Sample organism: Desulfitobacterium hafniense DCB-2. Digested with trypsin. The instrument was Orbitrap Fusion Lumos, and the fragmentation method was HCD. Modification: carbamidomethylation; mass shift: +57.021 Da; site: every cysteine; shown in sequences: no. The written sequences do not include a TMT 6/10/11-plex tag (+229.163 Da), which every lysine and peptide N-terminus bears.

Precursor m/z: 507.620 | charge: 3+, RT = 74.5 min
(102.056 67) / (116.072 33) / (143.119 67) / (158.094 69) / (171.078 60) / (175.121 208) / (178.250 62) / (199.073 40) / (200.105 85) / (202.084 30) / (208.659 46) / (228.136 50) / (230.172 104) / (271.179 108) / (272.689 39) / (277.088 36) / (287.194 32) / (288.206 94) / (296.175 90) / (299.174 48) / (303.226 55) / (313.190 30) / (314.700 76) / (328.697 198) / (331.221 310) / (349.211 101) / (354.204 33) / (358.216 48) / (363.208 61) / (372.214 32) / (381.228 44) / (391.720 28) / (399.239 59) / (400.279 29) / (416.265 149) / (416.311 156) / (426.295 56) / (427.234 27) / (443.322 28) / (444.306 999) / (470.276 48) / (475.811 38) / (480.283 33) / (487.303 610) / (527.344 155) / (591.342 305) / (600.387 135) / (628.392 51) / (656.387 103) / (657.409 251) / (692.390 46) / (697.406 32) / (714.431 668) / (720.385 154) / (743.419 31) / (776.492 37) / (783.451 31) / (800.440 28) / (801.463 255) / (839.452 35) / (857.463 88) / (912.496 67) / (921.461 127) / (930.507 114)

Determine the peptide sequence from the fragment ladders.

The precursor m/z of 507.620 at charge 3+ translates to a neutral mass of 1519.838 Da.

y ions, from the C-terminus, starting at water plus a proton (19.018):
y1 175.121: +156.103 = R
y2 288.206: +113.085 = L/I
y3 416.265: +128.059 = Q
y4 487.303: +71.038 = A
y5 600.387: +113.084 = L/I
y6 657.409: +57.022 = G
y7 714.431: +57.022 = G
y8 801.463: +87.032 = S
y9 930.507: +129.044 = E
Spacing between the final y ion and MH+: 590.34 = residues not identified by this step

b ions in order from the N-terminus, measured from a proton (1.007):
b1 331.221: +330.214 = T with the terminal +229.16
b2 444.306: +113.085 = L/I
b3 591.342: +147.036 = M(+15.99)
b4 720.385: +129.043 = E
b? 921.461: +201.076 = a gap that may be N + S (this step gives no order)

Match = TIM(+15.99)ESGGLAQIR, mass (calc.) = 1519.823 Da. Caveat: nothing in these steps tells L from I.

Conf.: almost certain
Fragment ions:
m/z 175.121: y1
m/z 288.206: y2
m/z 416.265: y3
m/z 487.303: y4
m/z 600.387: y5
m/z 657.409: y6
m/z 714.431: y7
m/z 801.463: y8
m/z 930.507: y9
m/z 331.221: b1
m/z 444.306: b2
m/z 591.342: b3
m/z 720.385: b4
m/z 921.461: b7
m/z 158.094: y1-NH3
m/z 271.179: y2-NH3
m/z 399.239: y3-NH3
m/z 470.276: y4-NH3
m/z 697.406: y7-NH3
m/z 783.451: y8-H2O
m/z 912.496: y9-H2O
m/z 426.295: b2-H2O
m/z 527.344: b3-CH4SO
m/z 656.387: b4-CH4SO
m/z 743.419: b5-CH4SO
m/z 800.440: b6-CH4SO
m/z 857.463: b7-CH4SO
m/z 303.226: a1
m/z 416.311: a2
m/z 692.390: a4
m/z 200.105: AQ internal
m/z 202.084: SGG internal
m/z 228.136: GGL internal
m/z 277.088: M(+15.99)E internal
m/z 299.174: GGLA internal
m/z 313.190: LAQ internal
m/z 102.056: imm. E
m/z 230.172: intact tag